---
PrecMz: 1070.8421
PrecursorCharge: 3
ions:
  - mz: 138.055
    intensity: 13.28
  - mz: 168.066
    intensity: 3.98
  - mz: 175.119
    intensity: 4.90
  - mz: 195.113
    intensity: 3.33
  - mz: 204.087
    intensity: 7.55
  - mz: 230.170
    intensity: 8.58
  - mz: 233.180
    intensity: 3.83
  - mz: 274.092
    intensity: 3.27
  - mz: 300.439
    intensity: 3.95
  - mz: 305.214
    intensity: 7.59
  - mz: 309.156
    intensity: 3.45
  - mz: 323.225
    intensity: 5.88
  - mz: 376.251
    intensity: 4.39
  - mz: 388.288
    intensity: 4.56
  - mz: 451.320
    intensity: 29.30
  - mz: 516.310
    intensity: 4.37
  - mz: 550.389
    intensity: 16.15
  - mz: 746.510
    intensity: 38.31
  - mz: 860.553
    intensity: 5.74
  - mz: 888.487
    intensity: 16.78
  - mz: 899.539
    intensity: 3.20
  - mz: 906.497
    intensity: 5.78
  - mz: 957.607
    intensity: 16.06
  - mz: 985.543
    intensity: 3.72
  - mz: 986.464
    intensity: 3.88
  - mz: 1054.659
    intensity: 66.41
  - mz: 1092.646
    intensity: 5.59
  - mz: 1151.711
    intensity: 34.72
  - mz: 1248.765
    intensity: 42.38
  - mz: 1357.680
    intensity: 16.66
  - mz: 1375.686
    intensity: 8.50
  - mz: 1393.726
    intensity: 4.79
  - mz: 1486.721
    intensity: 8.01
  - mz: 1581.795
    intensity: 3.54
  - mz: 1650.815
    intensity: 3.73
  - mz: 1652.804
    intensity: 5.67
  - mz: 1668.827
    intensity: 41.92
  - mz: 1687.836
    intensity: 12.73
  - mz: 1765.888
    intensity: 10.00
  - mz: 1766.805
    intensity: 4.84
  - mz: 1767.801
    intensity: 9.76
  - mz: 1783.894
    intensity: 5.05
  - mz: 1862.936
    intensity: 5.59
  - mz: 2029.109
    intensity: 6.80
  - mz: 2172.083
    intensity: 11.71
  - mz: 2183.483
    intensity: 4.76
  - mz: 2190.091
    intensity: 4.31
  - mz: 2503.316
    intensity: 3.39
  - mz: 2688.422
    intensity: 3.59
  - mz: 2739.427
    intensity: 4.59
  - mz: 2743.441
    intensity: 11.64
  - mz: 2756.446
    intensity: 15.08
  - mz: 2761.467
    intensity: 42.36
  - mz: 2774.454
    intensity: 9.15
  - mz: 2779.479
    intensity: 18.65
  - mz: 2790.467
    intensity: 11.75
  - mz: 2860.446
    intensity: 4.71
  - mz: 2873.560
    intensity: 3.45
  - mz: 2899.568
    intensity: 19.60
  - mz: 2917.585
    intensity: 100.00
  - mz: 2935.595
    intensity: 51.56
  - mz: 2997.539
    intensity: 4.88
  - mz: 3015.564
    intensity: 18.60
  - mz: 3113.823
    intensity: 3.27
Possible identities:
- [TMTpro]-AGT[Phospho]RTDS[Phospho]REDEIS[Phospho]PPPPNPVVK[TMTpro] | 0.90
- [TMTpro]-AGTRT[Phospho]DS[Phospho]REDEIS[Phospho]PPPPNPVVK[TMTpro] | 0.10
The doubt is over which residue is modified.
PTMs: a TMTpro tag on the N-terminus, phosphorylation on T3, phosphorylation on S7, phosphorylation on S13 and a TMTpro tag on K22
Monoisotopic mass: 3209.5057 Da
Bonds covered: 10 of 21
Neutral mass: 3209.504 Da
Matched peaks, assuming the first: [(305.214, "cleaved tag"), (309.156, "int(PPN)"), (376.251, "b1"), (451.320, "y1"), (516.310, "b3-H3PO4"), (550.389, "y2"), (746.510, "y4"), (860.553, "y5"), (888.487, "b6-H3PO4"), (957.607, "y6"), (986.464, "b6"), (1054.659, "y7"), (1151.711, "y8"), (1248.765, "y9")]

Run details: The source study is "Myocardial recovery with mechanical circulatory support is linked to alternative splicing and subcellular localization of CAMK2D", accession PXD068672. Organism of origin: Homo sapiens. The study looks for molecular signatures of myocardial recovery after left ventricular assist device (LVAD) support in heart failure. Paired pre- and post-LVAD left ventricular samples from responders and non-responders, plus non-failing control hearts, were profiled by TMTpro quantitative proteomics and phosphoproteomics. Conditions of this sample: material: left ventricular myocardium. Enzymatic digestion was performed using trypsin. The measurements were made on Q Exactive HF-X. Multiply charged fragments may be listed at their singly charged m/z, since the data were charge-deconvoluted.